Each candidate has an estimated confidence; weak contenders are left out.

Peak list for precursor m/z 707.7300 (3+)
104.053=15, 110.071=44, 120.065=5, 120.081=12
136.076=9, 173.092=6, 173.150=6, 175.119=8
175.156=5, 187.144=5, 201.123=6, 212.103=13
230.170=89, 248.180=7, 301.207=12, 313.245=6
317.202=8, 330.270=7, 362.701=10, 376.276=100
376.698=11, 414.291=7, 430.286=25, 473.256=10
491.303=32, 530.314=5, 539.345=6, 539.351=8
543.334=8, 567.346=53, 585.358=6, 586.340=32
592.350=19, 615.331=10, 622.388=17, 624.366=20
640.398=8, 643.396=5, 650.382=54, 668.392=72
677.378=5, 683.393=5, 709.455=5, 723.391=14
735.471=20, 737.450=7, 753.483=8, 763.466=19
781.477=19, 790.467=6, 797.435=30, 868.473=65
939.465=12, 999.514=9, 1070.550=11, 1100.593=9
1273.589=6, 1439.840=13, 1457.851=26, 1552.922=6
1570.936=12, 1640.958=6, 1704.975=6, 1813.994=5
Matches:
* [TMT6plex]-SLHTLFGDK[TMT6plex]LC[Carbamidomethyl]TVAT, high, 99%
Modifications: a TMT 6/10/11-plex tag on the N-terminus, a TMT 6/10/11-plex tag on K9 and carbamidomethylation on C11; Molecular formula: C89[13C]8H159N21[15N]2O27S; Bonds covered: 9 of 14; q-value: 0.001; Neutral mass: 2120.168 Da; Specificity: one end was not made by the enzyme; Order not fixed by the main ion series: F6-D8, C11-A14
Fragment assignments:
  110.07 imm H
  120.07 y1
  120.08 imm F
  173.09 y2-H2O
  230.17 whole tag
  317.20 b1
  430.29 b2
  530.31 internal GDK[TMT6plex]
  539.35 a3
  567.35 b3
  640.40 a4
  643.40 internal GDK[TMT6plex]L
  650.38 b4-H2O
  668.39 b4
  677.38 internal FGDK[TMT6plex]
  753.48 a5
  763.47 b5-H2O
  781.48 b5
  1100.59 b8
  1439.84 b9-H2O
  1457.85 b9
  1552.92 b10-H2O
  1570.94 b10
  1813.99 b12-H2O

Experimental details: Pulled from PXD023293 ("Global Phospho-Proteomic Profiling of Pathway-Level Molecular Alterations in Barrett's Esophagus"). The sample material stems from Homo sapiens. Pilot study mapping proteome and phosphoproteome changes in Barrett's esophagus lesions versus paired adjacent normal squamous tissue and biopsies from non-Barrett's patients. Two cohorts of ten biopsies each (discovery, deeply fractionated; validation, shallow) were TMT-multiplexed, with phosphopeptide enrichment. The sample: material: esophageal biopsy; multiplexed: Barrett's esophagus, paired adjacent normal and non-Barrett's control biopsies. The peptides result from digestion with trypsin. The measurements were made on Q Exactive HF-X. Peaks come from MaxQuant's processed lists, in which most multiply charged fragments are given as 1+.